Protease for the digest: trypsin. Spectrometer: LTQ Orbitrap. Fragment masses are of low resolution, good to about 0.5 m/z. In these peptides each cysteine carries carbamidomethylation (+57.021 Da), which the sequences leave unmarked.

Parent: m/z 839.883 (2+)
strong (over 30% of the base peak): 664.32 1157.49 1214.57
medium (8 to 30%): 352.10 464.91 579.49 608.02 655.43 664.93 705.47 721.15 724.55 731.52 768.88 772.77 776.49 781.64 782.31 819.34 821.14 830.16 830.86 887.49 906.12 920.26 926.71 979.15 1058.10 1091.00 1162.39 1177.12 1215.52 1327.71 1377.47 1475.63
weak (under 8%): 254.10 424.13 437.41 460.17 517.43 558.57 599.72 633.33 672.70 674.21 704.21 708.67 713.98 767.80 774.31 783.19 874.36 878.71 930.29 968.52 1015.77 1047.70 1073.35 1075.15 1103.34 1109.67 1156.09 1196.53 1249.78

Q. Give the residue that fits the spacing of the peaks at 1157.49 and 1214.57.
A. The match is glycine (G): gap 57.08, residue mass 57.02.

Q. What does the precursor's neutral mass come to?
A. 1677.751 Da, calculated as (m/z − 1.00728) × 2.

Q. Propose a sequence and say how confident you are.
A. S[+79.9663]ALIGPWDGNAGGAQGK (prob. 99%)

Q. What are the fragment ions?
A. [(460.17, "y5"), (517.43, "y6"), (874.36, "y10"), (1157.49, "y12"), (579.49, "y12 2+"), (1214.57, "y13"), (608.02, "y13 2+"), (1327.71, "y14"), (664.32, "y14 2+"), (721.15, "y15 2+"), (352.10, "b3"), (920.26, "b8"), (1162.39, "b11"), (1475.63, "b15"), (1196.53, "y13-H2O"), (655.43, "y14-H2O 2+"), (254.10, "b3-H3PO4"), (424.13, "b5-H3PO4"), (1073.35, "b10-H2O"), (1249.78, "b14-H3PO4"), (1377.47, "b15-H3PO4"), (830.86, "p-H2O 2+"), (1215.52, "y13 M+1")]

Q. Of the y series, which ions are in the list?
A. y5, y6, y10, y12, y13, y14 and y15.

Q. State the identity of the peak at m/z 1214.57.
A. Assignment for m/z 1214.57: y13, i.e. the last 13 residues (GPWDGNAGGAQGK), charge 1+.